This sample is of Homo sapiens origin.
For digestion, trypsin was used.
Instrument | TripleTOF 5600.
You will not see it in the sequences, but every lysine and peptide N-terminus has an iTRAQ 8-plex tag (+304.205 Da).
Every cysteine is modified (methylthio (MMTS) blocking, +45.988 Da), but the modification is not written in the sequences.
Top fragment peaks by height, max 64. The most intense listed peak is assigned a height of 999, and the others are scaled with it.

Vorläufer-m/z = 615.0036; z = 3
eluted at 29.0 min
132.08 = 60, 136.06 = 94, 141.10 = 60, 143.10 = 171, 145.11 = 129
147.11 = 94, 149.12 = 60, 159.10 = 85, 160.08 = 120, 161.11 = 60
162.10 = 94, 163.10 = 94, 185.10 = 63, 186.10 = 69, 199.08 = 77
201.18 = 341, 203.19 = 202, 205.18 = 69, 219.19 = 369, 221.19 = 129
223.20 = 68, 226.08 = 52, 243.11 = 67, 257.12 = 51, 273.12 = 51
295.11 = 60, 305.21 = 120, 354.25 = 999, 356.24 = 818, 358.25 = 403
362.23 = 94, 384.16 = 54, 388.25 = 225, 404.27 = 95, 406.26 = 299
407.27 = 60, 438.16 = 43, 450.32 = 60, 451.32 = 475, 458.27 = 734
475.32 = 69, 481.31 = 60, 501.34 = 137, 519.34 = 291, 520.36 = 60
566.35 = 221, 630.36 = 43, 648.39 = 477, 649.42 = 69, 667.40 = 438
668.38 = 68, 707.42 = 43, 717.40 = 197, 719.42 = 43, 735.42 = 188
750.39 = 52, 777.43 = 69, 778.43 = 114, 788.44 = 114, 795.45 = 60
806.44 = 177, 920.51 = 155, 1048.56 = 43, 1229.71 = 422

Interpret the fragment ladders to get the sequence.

Neutral mass 1841.989 Da (precursor m/z 615.0036, 3+).

y ladder, starting at 19.018 for water plus a proton, read from the C-terminus:
y1 451.32: +432.30 = K(+304.21)
y2 566.35: +115.03 = D
y3 667.40: +101.05 = T
y4 795.45: +128.05 = Q
Interval from the last y ion to the full peptide (MH+): 1047.55 = unidentified residues

b fragments, read from the N-terminus, starting with one proton (1.007):
b1 406.26: +405.25 = T with the terminal +304.21
b2 519.34: +113.08 = L/I
b3 648.39: +129.05 = E
b4 735.42: +87.03 = S
b6 920.51: +185.09 = a mass that would fit A + N, or G + Q
b7 1048.56: +128.05 = Q

Sequence with mass gaps: TLES[185.09]QQTDK. I and L are not distinguished.

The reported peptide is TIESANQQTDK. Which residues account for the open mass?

185.09 = AN (calculated 185.080)
The whole peptide comes to 1841.994 Da, against 1841.989 measured.

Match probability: 0.99
Fragment assignments: 648.39 is b3 | 451.32 is y1 | 667.40 is y3 | 406.26 is b1 | 519.34 is b2 | 566.35 is y2 | 717.40 is b4-H2O | 735.42 is b4 | 920.51 is b6 | 501.34 is b2-H2O | 788.44 is b5-H2O | 778.43 is y4-NH3 | 777.43 is y4-H2O | 795.45 is y4 | 273.12 is internal-SAN | 1048.56 is b7